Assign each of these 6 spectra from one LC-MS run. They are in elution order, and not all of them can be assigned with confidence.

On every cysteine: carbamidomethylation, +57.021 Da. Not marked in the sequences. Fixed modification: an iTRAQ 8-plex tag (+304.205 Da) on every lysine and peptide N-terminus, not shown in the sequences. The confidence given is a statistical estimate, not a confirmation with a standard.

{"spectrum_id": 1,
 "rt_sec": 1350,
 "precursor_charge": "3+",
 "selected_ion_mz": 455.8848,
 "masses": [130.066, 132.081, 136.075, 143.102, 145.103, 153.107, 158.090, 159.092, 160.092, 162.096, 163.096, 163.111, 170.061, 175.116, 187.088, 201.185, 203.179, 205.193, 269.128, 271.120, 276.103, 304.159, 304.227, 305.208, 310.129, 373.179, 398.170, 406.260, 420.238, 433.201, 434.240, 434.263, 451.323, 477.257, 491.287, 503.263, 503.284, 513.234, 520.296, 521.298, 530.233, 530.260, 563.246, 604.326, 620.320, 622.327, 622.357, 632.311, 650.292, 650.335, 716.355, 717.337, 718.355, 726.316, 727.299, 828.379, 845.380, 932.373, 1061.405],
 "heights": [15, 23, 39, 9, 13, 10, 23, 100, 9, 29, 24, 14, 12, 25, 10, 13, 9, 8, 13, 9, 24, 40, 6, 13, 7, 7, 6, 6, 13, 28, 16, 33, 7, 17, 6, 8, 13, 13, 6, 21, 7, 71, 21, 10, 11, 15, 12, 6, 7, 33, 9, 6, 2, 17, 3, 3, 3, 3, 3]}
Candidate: ESEWPEER
Match confidence: 95%
Residues the ladder does not order: none
Ion assignments: y1 +R (175.116), y2 +E (304.159), y3 +E (433.201), y4 +P (530.260), y6 +EW (845.380), b1 +E (434.263), b3 +SE (650.335), y1-NH3 (158.090), y4-NH3 (513.234), b2-H2O (503.284), b3-H2O (632.311), a1 (406.260), a3 (622.327), imm(W) (159.092)

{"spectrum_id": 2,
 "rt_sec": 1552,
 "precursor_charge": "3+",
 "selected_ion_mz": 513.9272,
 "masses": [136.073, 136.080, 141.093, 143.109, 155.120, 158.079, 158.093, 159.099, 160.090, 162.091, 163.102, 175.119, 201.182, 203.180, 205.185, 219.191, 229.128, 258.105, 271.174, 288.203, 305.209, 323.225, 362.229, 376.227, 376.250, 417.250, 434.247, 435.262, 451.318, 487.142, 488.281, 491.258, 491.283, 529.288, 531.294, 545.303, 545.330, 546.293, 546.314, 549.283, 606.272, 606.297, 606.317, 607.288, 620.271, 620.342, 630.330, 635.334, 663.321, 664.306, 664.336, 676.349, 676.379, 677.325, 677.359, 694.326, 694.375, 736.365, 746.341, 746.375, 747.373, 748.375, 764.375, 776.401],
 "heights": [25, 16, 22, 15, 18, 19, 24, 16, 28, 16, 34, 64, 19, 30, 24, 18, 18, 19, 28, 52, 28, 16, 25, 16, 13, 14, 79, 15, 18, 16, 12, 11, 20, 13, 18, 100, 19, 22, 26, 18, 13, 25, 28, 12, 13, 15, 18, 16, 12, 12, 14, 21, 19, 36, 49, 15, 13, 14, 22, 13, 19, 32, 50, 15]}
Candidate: no confident match

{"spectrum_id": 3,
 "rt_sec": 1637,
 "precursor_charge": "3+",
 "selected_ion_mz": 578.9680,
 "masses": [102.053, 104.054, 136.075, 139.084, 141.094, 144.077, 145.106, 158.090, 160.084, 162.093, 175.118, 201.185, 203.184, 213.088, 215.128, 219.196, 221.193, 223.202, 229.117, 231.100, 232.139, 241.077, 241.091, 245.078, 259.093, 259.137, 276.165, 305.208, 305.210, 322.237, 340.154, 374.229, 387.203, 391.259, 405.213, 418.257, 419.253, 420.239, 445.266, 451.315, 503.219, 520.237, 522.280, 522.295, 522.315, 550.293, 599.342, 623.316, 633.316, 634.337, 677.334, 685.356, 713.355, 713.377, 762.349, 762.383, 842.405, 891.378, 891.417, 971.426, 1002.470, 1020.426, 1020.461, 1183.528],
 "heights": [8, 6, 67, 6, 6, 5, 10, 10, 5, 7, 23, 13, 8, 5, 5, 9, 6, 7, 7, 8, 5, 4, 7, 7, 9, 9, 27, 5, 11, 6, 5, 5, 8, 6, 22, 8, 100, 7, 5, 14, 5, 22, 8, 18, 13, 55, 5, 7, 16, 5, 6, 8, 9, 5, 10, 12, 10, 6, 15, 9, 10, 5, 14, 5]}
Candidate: no confident match

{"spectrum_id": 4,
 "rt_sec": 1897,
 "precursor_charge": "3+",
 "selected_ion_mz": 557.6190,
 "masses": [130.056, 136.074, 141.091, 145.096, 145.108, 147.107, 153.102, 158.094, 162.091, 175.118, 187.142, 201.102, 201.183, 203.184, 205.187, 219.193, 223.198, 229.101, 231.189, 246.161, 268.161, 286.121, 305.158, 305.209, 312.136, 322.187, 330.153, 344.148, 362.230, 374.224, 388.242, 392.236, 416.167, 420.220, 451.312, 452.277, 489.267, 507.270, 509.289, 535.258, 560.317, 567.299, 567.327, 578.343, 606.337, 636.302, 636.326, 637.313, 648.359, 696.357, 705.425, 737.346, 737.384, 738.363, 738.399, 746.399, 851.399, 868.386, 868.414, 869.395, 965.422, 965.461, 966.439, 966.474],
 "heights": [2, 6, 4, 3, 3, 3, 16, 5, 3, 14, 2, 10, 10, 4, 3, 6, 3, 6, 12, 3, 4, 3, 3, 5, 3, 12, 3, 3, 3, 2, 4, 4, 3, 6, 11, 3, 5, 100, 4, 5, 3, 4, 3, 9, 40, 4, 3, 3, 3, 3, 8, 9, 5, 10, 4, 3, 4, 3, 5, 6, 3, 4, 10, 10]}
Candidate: SDVVPMTAENFR picked at isotope +1
Match confidence: 90%
Residues the ladder does not order: A8-N10
Ion assignments: y1 +R (175.118), y2 +F (322.187), y5 +AEN (636.302), y6 +T (737.346), y7 +M (868.386), y8 +P (965.461), b1 +S (392.236), b2 +D (507.270), b3 +V (606.337), y1-NH3 (158.094), y2-NH3 (305.158), b2-H2O (489.267), a3 (578.343), int(PM) (229.101), tag ion (305.209), y7+i (869.395)

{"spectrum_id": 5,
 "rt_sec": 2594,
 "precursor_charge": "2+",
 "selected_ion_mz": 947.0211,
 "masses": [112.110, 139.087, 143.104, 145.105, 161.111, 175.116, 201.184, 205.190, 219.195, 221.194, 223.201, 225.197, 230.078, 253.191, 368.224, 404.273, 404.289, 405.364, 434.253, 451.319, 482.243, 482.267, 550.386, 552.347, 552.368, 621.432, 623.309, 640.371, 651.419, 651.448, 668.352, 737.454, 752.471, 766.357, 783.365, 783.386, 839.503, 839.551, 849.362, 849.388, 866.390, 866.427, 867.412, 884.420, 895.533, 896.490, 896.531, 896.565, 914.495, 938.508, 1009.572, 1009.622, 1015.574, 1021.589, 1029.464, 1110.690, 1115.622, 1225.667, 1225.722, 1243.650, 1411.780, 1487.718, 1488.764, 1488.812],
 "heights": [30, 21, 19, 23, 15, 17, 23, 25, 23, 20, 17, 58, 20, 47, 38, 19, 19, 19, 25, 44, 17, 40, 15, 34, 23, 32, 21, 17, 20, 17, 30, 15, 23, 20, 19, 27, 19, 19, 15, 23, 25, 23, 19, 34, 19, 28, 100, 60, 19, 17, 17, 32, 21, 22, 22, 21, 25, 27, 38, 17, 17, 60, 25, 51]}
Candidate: no peptide assigned

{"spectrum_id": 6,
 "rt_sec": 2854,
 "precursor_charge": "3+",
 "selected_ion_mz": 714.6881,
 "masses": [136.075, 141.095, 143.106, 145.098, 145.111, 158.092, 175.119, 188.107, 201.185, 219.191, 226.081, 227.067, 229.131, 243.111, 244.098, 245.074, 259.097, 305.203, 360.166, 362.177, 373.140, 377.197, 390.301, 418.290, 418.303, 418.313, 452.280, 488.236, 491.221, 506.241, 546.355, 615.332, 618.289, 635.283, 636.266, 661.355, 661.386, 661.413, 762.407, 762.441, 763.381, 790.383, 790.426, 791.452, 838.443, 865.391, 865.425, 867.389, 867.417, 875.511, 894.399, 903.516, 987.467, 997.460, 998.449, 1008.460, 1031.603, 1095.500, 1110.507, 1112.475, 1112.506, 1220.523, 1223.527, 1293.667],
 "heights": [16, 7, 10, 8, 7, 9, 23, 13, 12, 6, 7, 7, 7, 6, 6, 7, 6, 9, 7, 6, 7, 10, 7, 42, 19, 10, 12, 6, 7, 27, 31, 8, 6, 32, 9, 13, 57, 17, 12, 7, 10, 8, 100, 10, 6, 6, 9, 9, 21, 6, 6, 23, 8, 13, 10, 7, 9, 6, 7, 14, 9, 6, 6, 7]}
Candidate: LQAASQMTLAEGMYPAR
Match confidence: 35%
Ion assignments: y1 +R (175.119), y8 (894.399), b1 +L (418.303), b2 +Q (546.355), b6 (903.516), y1-NH3 (158.092), y2-NH3 (229.131), a1 (390.301), imm(Y) (136.075)

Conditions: The biological source of the sample is Felis catus. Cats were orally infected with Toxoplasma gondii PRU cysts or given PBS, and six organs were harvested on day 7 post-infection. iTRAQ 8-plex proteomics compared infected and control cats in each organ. Sample conditions: time: 7 days post-infection. The sample was digested using trypsin. Analysis was carried out on TripleTOF 5600.